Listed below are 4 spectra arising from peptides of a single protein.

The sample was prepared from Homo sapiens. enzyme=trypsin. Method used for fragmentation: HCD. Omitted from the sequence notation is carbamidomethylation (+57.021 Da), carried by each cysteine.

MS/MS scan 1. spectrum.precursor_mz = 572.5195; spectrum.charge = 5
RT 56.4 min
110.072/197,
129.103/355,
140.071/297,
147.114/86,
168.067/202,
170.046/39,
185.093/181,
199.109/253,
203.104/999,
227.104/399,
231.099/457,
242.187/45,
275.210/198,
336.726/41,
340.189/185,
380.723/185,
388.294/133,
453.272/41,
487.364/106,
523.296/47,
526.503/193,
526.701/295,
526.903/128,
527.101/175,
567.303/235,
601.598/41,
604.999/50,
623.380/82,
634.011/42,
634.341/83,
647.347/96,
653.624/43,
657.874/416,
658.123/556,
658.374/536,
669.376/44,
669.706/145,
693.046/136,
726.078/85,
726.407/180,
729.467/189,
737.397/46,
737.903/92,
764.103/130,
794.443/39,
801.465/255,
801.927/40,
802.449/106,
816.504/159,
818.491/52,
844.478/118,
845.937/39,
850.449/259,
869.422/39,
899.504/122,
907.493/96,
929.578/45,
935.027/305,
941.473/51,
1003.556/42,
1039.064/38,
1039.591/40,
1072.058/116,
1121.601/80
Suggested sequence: TEPELLVAHAYTRYLGDLSGGQVLKK
ID confidence: 0.99
Other contenders: -
Assigned peaks:
| m/z | ion |
|---|---|
| 147.114 | y1 |
| 275.210 | y2 |
| 388.294 | y3 |
| 487.364 | y4 |
| 336.726 | y6^2+ |
| 729.467 | y7 |
| 816.504 | y8 |
| 929.578 | y9 |
| 899.504 | y16^2+ |
| 935.027 | y17^2+ |
| 1003.556 | y18^2+ |
| 669.376 | y18^3+ |
| 1039.064 | y19^2+ |
| 693.046 | y19^3+ |
| 726.078 | y20^3+ |
| 801.465 | y22^3+ |
| 844.478 | y23^3+ |
| 526.503 | y24^5+ |
| 231.099 | b2 |
| 129.103 | y1-18 |
| 203.104 | a2 |
| 340.189 | int(PEL) |
| 453.272 | int(PELL) |
| 623.380 | int(PELLVA) |
| 110.072 | immonium H |
| 526.701 | y24^5+ 13C |
| 526.903 | y24^5+ 13C2 |
| 527.101 | y24^5+ 13C3 |
| 726.407 | y20^3+ 13C |

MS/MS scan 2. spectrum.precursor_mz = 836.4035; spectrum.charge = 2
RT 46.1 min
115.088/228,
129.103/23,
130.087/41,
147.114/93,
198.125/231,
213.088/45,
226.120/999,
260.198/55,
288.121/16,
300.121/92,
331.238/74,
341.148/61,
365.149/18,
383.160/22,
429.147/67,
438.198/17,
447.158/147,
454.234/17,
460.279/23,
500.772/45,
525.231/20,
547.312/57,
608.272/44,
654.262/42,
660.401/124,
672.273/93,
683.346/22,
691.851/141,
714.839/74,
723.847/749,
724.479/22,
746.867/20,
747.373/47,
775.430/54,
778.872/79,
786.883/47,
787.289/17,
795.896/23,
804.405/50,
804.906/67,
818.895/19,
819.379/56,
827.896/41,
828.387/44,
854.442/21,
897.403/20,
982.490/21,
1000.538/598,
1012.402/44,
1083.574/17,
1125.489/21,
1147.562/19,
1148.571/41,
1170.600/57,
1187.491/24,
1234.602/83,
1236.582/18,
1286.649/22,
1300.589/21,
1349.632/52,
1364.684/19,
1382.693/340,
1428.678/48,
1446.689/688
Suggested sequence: PQPDSM(ox)PQDLSEALK
ID confidence: 0.99
Other contenders: -
Assigned peaks:
| m/z | ion |
|---|---|
| 147.114 | y1 |
| 260.198 | y2 |
| 331.238 | y3 |
| 460.279 | y4 |
| 547.312 | y5 |
| 660.401 | y6 |
| 775.430 | y7 |
| 1000.538 | y9 |
| 500.772 | y9^2+ |
| 1147.562 | y10 |
| 1234.602 | y11 |
| 1349.632 | y12 |
| 1446.689 | y13 |
| 723.847 | y13^2+ |
| 226.120 | b2 |
| 438.198 | b4 |
| 525.231 | b5 |
| 672.273 | b6 |
| 1012.402 | b9 |
| 1125.489 | b10 |
| 129.103 | y1-18 |
| 130.087 | y1-17 |
| 1083.574 | y10-64 |
| 1170.600 | y11-64 |
| 1382.693 | y13-64 |
| 1428.678 | y13-18 |
| 691.851 | y13-64^2+ |
| 714.839 | y13-18^2+ |
| 778.872 | y14-18^2+ |
| 608.272 | b6-64 |
| 654.262 | b6-18 |
| 198.125 | a2 |
| 804.405 | prec-64^2+ |
| 827.896 | prec-17^2+ |
| 213.088 | int(PD) |
| 288.121 | int(SEA) |
| 300.121 | int(PDS) |
| 341.148 | int(QPD) |
| 447.158 | int(PDSM(ox)) |
| 454.234 | int(PQDL) |
| 804.906 | prec-64^2+ 13C |

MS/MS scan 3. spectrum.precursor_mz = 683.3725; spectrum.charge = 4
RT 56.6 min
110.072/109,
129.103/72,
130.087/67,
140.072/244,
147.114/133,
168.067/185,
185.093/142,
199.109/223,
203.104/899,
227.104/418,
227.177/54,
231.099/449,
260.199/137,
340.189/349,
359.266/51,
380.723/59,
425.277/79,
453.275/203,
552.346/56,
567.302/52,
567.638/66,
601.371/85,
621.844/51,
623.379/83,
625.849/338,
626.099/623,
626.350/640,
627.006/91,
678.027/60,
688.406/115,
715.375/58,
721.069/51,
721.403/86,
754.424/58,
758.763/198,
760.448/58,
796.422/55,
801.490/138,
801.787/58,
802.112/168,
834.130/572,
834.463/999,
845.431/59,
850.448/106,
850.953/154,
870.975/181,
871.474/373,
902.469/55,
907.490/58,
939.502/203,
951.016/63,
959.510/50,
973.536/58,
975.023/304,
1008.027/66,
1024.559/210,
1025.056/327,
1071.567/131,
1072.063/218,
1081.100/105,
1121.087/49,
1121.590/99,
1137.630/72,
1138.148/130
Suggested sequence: TEPELLVAHAYTRYLGDLSGGQVLK
ID confidence: 0.99
Other contenders: -
Assigned peaks:
| m/z | ion |
|---|---|
| 147.114 | y1 |
| 260.199 | y2 |
| 359.266 | y3 |
| 601.371 | y6 |
| 688.406 | y7 |
| 801.490 | y8 |
| 973.536 | y10 |
| 870.975 | y16^2+ |
| 939.502 | y17^2+ |
| 975.023 | y18^2+ |
| 1024.559 | y19^2+ |
| 1081.100 | y20^2+ |
| 721.069 | y20^3+ |
| 758.763 | y21^3+ |
| 801.787 | y22^3+ |
| 834.130 | y23^3+ |
| 625.849 | y23^4+ |
| 231.099 | b2 |
| 129.103 | y1-18 |
| 130.087 | y1-17 |
| 203.104 | a2 |
| 340.189 | int(PEL) |
| 453.275 | int(PELL) |
| 552.346 | int(PELLV) |
| 623.379 | int(PELLVA) |
| 110.072 | immonium H |
| 626.099 | y23^4+ 13C |
| 626.350 | y23^4+ 13C2 |
| 721.403 | y20^3+ 13C |
| 834.463 | y23^3+ 13C |
| 871.474 | y16^2+ 13C |
| 1025.056 | y19^2+ 13C |

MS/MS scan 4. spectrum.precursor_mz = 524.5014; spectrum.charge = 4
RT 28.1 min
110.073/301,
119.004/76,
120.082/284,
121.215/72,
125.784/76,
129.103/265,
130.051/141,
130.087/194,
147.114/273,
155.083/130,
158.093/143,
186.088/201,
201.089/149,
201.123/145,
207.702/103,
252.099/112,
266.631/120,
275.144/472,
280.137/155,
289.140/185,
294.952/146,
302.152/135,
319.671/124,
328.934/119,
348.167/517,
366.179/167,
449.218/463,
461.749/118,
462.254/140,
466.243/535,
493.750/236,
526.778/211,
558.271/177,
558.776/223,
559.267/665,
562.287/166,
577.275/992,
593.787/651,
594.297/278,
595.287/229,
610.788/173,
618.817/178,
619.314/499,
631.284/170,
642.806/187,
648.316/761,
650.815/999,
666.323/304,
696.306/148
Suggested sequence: EVHTQAENAEFM(ox)RNFQK
ID confidence: 0.99
Other contenders: -
Assigned peaks:
| m/z | ion |
|---|---|
| 147.114 | y1 |
| 493.750 | y7^2+ |
| 558.271 | y8^2+ |
| 593.787 | y9^2+ |
| 650.815 | y10^2+ |
| 577.275 | y14^3+ |
| 366.179 | b3 |
| 595.287 | b5 |
| 666.323 | b6 |
| 129.103 | y1-18 |
| 130.087 | y1-17 |
| 461.749 | y7-64^2+ |
| 618.817 | y10-64^2+ |
| 348.167 | b3-18 |
| 449.218 | b4-18 |
| 289.140 | b5-18^2+ |
| 648.316 | b6-18 |
| 201.123 | a2 |
| 158.093 | int(NA-28) |
| 186.088 | int(NA) |
| 201.089 | int(AE) |
| 466.243 | int(VHTQ) |
| 110.073 | immonium H |
| 120.082 | immonium F |
| 558.776 | y8^2+ 13C |

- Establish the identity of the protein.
  Heme oxygenase 1 (HMOX1, P09601).

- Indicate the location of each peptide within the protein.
  PQPDSMPQDLSEALK (4-18), EVHTQAENAEFMRNFQK (23-39), TEPELLVAHAYTRYLGDLSGGQVLK (124-148), TEPELLVAHAYTRYLGDLSGGQVLKK (124-149).

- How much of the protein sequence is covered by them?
  Coverage 20% (58/288 residues).